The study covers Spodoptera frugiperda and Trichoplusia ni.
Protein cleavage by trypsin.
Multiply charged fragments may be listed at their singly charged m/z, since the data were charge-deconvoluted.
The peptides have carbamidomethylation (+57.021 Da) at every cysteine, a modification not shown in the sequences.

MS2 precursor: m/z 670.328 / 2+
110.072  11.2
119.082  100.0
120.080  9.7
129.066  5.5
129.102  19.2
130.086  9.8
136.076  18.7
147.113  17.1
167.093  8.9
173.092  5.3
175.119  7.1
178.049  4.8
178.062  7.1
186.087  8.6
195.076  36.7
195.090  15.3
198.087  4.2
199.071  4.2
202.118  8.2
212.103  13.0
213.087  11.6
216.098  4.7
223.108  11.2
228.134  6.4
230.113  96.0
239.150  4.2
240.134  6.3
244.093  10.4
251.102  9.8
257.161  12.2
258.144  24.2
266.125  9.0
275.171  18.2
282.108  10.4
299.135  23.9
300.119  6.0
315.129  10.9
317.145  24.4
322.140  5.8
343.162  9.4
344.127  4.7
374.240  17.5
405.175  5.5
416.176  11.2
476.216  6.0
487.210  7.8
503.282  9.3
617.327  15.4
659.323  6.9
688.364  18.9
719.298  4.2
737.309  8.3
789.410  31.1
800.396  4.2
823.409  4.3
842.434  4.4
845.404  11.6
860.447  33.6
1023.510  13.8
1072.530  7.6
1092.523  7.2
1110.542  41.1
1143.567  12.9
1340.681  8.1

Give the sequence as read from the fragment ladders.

The precursor m/z of 670.328 at charge 2+ translates to a neutral mass of 1338.641 Da.

y ladder (C-terminus first), start = water + proton (19.018):
y1 147.113: +128.095 = K
y2 275.171: +128.058 = Q
y3 374.240: +99.069 = V
y4 503.282: +129.042 = E
y5 617.327: +114.045 = N
y6 688.364: +71.037 = A
y7 789.410: +101.046 = T
y8 860.447: +71.037 = A
y9 1023.510: +163.063 = Y
y10 1110.542: +87.032 = S
Final y -> MH+: 229.11 = a gap that fits Q + T (order open)

Reading from the N-terminal end, the b series starts at a proton (1.007):
b2 230.113: +229.106 = a gap that fits Q + T (order open)
b3 317.145: +87.032 = S

Result: (229.106 Da)SYATANEVQK, incomplete where a mass is shown.

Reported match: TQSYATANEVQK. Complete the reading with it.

Gap 229.106 -> TQ (229.106)
The whole peptide comes to 1338.642 Da, against 1338.641 measured.

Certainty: confident
Matched peaks:
129.102 y1-18
130.086 y1-17
136.076 imm(Y)
147.113 y1
173.092 internal AT
186.087 internal AN
198.087 internal QS-18
202.118 a2
212.103 b2-18
213.087 b2-17
216.098 internal QS
223.108 internal SY-28
228.134 internal VQ
230.113 b2
244.093 internal NE
251.102 internal SY
257.161 y2-18
258.144 y2-17
275.171 y2
299.135 b3-18
300.119 b3-17
315.129 internal ANE
317.145 b3
322.140 internal SYA
343.162 internal NEV
374.240 y3
416.176 internal TANE
503.282 y4
617.327 y5
688.364 y6
789.410 y7
842.434 y8-18
860.447 y8
1023.510 y9
1092.523 y10-18
1110.542 y10